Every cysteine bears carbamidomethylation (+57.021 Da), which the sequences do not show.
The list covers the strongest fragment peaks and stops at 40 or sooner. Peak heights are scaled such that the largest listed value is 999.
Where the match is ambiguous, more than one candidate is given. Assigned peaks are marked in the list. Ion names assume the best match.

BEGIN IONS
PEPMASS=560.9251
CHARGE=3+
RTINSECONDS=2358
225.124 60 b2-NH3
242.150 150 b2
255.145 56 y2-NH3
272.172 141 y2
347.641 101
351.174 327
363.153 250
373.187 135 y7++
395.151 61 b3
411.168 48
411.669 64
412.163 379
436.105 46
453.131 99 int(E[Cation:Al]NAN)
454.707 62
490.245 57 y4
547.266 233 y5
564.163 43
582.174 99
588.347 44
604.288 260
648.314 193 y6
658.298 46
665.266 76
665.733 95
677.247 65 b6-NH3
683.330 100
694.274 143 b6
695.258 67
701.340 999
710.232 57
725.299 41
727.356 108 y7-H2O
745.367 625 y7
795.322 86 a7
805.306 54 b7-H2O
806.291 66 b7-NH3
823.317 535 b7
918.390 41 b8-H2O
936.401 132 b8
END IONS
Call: IQENANEIPTGSMPR with an aluminium ion in place of three protons (+23.958 Da) (unlocalised)
Reliability: good, 90%
Runners-up: nothing close
From protein: DNA replication licensing factor MCM6 (MCM6, P53091)
Taxon: Saccharomyces cerevisiae
Observed mass: 1679.753 Da

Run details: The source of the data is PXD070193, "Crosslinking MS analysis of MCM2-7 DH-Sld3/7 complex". The sample was taken from Saccharomyces cerevisiae. Experimental condition: run type: fraction series; material: purified MCM2-7 double hexamer-Sld3/Sld7 protein complex; treatment: BS3 crosslinking; dose: 5 mM BS3; extract: tryptic peptides, size exclusion enriched crosslinked peptides; fraction: SEC fraction 10. The digest was prepared with trypsin. Spectrometer: Orbitrap Fusion Lumos.